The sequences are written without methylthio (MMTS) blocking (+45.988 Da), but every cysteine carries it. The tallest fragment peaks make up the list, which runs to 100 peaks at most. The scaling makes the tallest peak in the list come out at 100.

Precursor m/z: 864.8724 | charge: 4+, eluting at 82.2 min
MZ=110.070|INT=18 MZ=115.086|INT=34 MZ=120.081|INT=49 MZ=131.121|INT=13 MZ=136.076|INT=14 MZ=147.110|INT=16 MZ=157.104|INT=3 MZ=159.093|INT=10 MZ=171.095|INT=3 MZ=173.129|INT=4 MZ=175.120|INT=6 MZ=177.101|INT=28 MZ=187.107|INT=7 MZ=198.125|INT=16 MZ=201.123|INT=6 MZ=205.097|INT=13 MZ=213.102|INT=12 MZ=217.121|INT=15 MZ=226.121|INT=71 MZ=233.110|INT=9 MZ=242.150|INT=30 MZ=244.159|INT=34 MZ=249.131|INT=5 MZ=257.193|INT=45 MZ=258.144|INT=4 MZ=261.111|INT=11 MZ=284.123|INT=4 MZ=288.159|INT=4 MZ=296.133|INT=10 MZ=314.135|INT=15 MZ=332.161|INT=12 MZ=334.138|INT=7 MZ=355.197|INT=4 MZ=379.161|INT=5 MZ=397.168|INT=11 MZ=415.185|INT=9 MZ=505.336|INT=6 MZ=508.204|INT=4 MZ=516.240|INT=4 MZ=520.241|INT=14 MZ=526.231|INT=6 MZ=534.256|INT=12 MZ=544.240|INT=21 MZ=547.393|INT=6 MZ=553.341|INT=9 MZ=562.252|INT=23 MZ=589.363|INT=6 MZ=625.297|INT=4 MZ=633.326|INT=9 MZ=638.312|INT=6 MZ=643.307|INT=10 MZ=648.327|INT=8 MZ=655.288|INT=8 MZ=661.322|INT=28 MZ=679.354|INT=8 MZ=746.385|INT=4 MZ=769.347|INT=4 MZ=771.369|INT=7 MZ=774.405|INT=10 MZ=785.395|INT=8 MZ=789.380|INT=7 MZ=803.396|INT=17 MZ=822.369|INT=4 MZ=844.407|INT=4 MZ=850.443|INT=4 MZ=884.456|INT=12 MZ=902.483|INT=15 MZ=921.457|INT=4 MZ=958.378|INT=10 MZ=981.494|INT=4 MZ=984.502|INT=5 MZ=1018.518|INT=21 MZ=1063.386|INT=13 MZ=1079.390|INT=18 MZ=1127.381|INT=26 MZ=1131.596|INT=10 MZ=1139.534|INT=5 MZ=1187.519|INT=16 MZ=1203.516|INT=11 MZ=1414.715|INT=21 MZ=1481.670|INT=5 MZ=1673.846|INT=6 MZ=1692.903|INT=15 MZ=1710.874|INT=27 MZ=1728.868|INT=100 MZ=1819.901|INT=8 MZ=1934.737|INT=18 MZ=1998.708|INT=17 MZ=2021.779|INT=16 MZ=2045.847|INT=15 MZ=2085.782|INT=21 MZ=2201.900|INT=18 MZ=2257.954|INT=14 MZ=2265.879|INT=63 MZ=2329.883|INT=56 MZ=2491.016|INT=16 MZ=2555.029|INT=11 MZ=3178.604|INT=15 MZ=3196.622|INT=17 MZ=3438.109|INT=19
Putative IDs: {"IQPDTTFVPQPFSPDM[+15.9949]FHLDPDMCDM[+15.9949]EPK": 0.30}
Peak assignments:
mz,ion
147.110,y1+
187.107,y3++
520.241,y4+
1127.381,y9+
1998.708,y16+
2085.782,y17+
2329.883,y19+
2555.029,y21+
242.150,b2+
803.396,b7+
355.197,y3-H2O+
1063.386,y9-CH4SO+
1934.737,y16-CH4SO+
2021.779,y17-CH4SO+
2265.879,y19-CH4SO+
638.312,b6-H2O+
785.395,b7-H2O+
884.456,b8-H2O+
981.494,b9-H2O+
314.135,PDT internal
332.161,PFS internal
544.240,PFSPD internal
562.252,PDTTF internal
110.070,immonium H
120.081,immonium F

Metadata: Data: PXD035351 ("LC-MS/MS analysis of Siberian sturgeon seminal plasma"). The specimen is from Acipenser baerii. Experimental condition: material: seminal plasma; treatment: LH-RH injection. Enzyme used for proteolysis: trypsin. Instrument = Orbitrap Exploris 480.